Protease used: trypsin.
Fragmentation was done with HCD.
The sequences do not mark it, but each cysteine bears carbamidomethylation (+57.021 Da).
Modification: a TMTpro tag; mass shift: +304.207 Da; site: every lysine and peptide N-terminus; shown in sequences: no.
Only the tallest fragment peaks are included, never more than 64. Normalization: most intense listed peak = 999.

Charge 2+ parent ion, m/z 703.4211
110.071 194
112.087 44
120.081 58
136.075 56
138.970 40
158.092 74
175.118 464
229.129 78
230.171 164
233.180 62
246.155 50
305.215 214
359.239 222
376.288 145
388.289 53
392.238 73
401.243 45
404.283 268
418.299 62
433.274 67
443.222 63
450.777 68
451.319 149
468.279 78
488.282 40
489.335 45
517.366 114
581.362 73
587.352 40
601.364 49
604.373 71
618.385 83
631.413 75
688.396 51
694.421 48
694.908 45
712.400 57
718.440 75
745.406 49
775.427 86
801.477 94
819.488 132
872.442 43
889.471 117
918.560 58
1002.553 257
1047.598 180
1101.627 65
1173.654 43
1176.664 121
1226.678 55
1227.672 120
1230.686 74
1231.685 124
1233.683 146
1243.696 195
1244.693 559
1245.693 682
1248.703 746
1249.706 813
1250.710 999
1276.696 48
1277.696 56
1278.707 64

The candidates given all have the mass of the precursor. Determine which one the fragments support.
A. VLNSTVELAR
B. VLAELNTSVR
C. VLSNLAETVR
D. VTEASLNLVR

A, sequence VLNSTVELAR. Looking at matched b and y ions, we get 16 for A, 5 for B, 7 for C and 3 for D.

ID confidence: secure, 99%
Annotated peaks:
Imm-R-NH3	112.09
y(1)-NH3	158.09
y(1)	175.12
y(2)-NH3	229.13
y(2)	246.16
whole tag	305.22
y(3)	359.24
a(1)	376.29
b(1)	404.28
y(4)	488.28
b(2)	517.37
y(5)	587.35
b(3)	631.41
y(6)	688.40
prec-H2O 2+	694.42
prec-NH3 2+	694.91
b(4)	718.44
y(7)	775.43
b(5)-H2O	801.48
b(5)	819.49
y(8)-NH3	872.44
y(8)	889.47
b(6)	918.56
y(9)	1002.55
b(7)	1047.60